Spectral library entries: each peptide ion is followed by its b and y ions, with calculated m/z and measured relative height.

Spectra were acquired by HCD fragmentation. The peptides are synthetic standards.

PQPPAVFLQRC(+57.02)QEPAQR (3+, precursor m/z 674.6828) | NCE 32
> 175.119 3 <y1>
> 226.119 18 <b2>
> 471.267 9 <y4>
> 586.783 1 <y9^2>
> 643.325 3 <y10^2>
> 716.859 9 <y11^2>
> 766.394 8 <y12^2>
> 801.912 11 <y13^2>
> 850.438 36 <y14^2>
> 888.399 2 <y7>
> 898.965 100 <y15^2>
> 962.994 2 <y16^2>

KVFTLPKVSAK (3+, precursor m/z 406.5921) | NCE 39
> 147.113 42 <y1>
> 218.150 25 <y2>
> 228.171 9 <b2>
> 305.182 73 <y3>
> 315.203 22 <y6^2>
> 371.745 2 <y7^2>
> 375.239 5 <b3>
> 404.250 62 <y4>
> 476.287 11 <b4>
> 532.345 35 <y5>
> 589.371 7 <b5>
> 629.398 100 <y6>
> 686.424 4 <b6>
> 742.482 13 <y7>
> 843.530 11 <y8>
> 990.598 4 <y9>

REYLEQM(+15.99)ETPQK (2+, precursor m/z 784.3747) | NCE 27
> 372.224 100 <y3>
> 473.272 29 <y4>
> 691.341 14 <b5>
> 1095.478 29 <b8>
> 1196.525 71 <b9>

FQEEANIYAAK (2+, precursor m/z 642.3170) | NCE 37
> 147.113 35 <y1>
> 218.150 53 <y2>
> 276.134 82 <b2>
> 289.187 64 <y3>
> 405.177 10 <b3>
> 452.250 100 <y4>
> 534.219 2 <b4>
> 565.334 22 <y5>
> 605.257 2 <b5>
> 679.377 20 <y6>
> 719.299 2 <b6>
> 750.414 24 <y7>
> 832.384 2 <b7>
> 879.457 19 <y8>
> 1008.500 31 <y9>

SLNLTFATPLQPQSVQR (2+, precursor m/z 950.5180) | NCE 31
> 175.119 10 <y1>
> 201.123 9 <b2>
> 303.178 5 <y2>
> 315.166 23 <b3>
> 428.250 7 <b4>
> 489.278 4 <y4>
> 529.298 6 <b5>
> 676.366 3 <b6>
> 714.389 46 <y6>
> 842.448 10 <y7>
> 848.451 5 <b8>
> 1052.585 100 <y9>
> 1153.632 33 <y10>
> 1224.670 36 <y11>
> 1371.738 30 <y12>
> 1472.786 21 <y13>

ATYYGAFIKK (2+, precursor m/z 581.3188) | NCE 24
> 147.113 11 <y1>
> 173.092 25 <b2>
> 275.208 10 <y2>
> 336.155 12 <b3>
> 388.292 4 <y3>
> 413.745 3 <y7^2>
> 495.276 100 <y8^2>
> 499.219 4 <b4>
> 535.360 6 <y4>
> 545.800 39 <y9^2>
> 556.240 1 <b5>
> 606.397 6 <y5>
> 627.277 2 <b6>
> 663.419 58 <y6>
> 774.346 4 <b7>
> 826.482 52 <y7>
> 887.430 4 <b8>
> 989.545 42 <y8>
> 1015.525 1 <b9>
> 1090.593 1 <y9>

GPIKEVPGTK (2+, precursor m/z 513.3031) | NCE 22
> 147.113 33 <y1>
> 155.081 58 <b2>
> 248.160 11 <y2>
> 268.166 58 <b3>
> 305.182 11 <y3>
> 379.724 21 <y7^2>
> 396.261 25 <b4>
> 402.235 100 <y4>
> 436.266 18 <y8^2>
> 440.250 6 <b9^2>
> 484.792 33 <y9^2>
> 501.303 44 <y5>
> 525.303 28 <b5>
> 624.372 68 <b6>
> 630.346 90 <y6>
> 721.424 4 <b7>
> 758.441 76 <y7>
> 778.446 8 <b8>
> 871.525 22 <y8>
> 879.493 31 <b9>

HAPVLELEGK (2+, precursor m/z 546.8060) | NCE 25
> 147.113 1 <y1>
> 204.134 9 <y2>
> 209.103 100 <b2>
> 333.177 2 <y3>
> 442.758 3 <y8^2>
> 446.261 4 <y4>
> 478.277 3 <y9^2>
> 575.304 1 <y5>
> 647.351 3 <b6>
> 688.388 2 <y6>
> 760.435 2 <b7>
> 787.456 1 <y7>
> 884.509 91 <y8>
> 889.478 6 <b8>
> 946.499 1 <b9>
> 955.546 9 <y9>

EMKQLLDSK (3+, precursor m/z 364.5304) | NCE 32
> 147.113 37 <y1>
> 234.145 100 <y2>
> 261.090 1 <b2>
> 349.172 48 <y3>
> 389.185 4 <b3>
> 462.256 20 <y4>
> 517.244 5 <b4>
> 575.340 4 <y5>
> 630.328 2 <b5>
> 703.398 2 <y6>

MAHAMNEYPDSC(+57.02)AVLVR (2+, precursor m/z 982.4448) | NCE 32
> 175.119 19 <y1>
> 203.085 1 <b2>
> 274.187 6 <y2>
> 340.144 100 <b3>
> 387.271 12 <y3>
> 411.181 64 <b4>
> 486.340 3 <y4>
> 542.221 22 <b5>
> 557.377 4 <y5>
> 590.295 2 <y10^2>
> 656.264 13 <b6>
> 717.408 3 <y6>
> 785.307 24 <b7>
> 804.440 47 <y7>
> 881.406 30 <y15^2>
> 916.925 3 <y16^2>
> 919.467 5 <y8>
> 948.370 14 <b8>
> 1016.519 92 <y9>
> 1160.450 2 <b10>
> 1179.583 42 <y10>
> 1308.625 19 <y11>
> 1422.668 37 <y12>
> 1553.709 44 <y13>
> 1577.618 1 <b14>
> 1624.746 35 <y14>
> 1761.805 1 <y15>

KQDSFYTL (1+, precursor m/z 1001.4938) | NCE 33
> 233.150 11 <y2>
> 257.161 38 <b2>
> 372.188 84 <b3>
> 396.213 7 <y3>
> 459.220 32 <b4>
> 606.288 86 <b5>
> 769.352 100 <b6>
> 870.399 62 <b7>
> 873.399 5 <y7>

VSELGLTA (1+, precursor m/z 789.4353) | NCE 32
> 187.108 33 <b2>
> 191.103 65 <y2>
> 304.187 7 <y3>
> 316.150 100 <b3>
> 429.234 25 <b4>
> 474.292 13 <y5>
> 486.256 56 <b5>
> 599.340 33 <b6>
> 700.388 22 <b7>